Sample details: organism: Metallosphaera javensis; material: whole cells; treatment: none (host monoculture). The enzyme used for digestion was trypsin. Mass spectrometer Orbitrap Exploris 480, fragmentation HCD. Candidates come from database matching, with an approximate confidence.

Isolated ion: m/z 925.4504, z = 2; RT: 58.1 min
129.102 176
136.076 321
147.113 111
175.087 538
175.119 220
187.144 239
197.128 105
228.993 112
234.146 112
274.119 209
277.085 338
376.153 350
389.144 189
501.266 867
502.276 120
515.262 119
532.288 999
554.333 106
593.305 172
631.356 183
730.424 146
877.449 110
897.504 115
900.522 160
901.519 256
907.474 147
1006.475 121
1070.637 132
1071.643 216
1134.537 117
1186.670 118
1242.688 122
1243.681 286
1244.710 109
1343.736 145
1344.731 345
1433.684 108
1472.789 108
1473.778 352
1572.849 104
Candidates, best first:
1) TIW(+15.99)ADIQEYNVPQEK | 0.40
Marked peaks:
ion	m/z
y1-H2O	129.102
immonium Y	136.076
y1	147.113
a2	187.144
b2-H2O	197.128
internal W(+15.99)AD	389.144
y4	501.266
y7	877.449
y8	1006.475
y9	1134.537
y12	1433.684